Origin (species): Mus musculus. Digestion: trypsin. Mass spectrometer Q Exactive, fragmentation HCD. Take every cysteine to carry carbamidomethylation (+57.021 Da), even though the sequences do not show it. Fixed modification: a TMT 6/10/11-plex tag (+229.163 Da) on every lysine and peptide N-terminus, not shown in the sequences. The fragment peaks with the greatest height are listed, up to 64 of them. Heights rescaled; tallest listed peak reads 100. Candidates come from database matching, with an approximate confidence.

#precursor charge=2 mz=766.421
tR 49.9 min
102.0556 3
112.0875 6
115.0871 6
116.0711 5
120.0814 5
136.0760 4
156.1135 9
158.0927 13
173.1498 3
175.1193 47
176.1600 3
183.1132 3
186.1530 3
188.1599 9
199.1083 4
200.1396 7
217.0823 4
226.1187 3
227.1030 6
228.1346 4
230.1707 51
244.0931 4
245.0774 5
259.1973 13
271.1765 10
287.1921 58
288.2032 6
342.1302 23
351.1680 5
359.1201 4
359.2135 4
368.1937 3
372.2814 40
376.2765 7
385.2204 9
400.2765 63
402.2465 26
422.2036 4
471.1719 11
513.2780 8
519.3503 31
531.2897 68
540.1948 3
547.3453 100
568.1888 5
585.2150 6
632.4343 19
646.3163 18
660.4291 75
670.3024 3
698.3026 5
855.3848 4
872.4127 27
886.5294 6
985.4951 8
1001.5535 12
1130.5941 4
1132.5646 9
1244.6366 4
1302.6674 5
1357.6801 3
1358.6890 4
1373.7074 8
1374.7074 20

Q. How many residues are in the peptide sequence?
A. Its length is 11 residues.

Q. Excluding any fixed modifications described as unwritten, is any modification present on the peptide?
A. The answer is no.

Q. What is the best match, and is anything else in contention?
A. GLFLPEDENLR
Confidence in the match: secure, 99%

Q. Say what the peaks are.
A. immonium E = 102.0556; immonium R-17 = 112.0875; immonium F = 120.0814; y1-17 = 158.0927; y1 = 175.1193; internal-PE-28 = 199.1083; internal-NL-28 = 200.1396; internal-ED-28 = 217.0823; internal-PE = 227.1030; internal-NL = 228.1346; cleaved tag = 230.1707; internal-EN = 244.0931; internal-ED = 245.0774; a1 = 259.1973; y2-17 = 271.1765; b1 = 287.1921; y2 = 288.2032; internal-PED = 342.1302; internal-DEN = 359.1201; a2 = 372.2814; y3-17 = 385.2204; b2 = 400.2765; y3 = 402.2465; internal-PEDE = 471.1719; y4-18 = 513.2780; a3 = 519.3503; y4 = 531.2897; b3 = 547.3453; internal-PEDEN = 585.2150; a4 = 632.4343; y5 = 646.3163; b4 = 660.4291; internal-PEDENL = 698.3026; y7-17 = 855.3848; y7 = 872.4127; b6 = 886.5294; y8 = 985.4951; b7 = 1001.5535; b8 = 1130.5941; y9 = 1132.5646; b9 = 1244.6366

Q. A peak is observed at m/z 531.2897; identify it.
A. For m/z 531.2897, the assignment is y4: the last 4 residues (ENLR), charge 1+.

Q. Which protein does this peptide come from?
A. Aspartyl/asparaginyl beta-hydroxylase (Asph, Q8BSY0), residues 593 to 603.

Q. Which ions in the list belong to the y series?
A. y1, y2, y3, y4, y5, y7, y8 and y9.

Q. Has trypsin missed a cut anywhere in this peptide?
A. None present.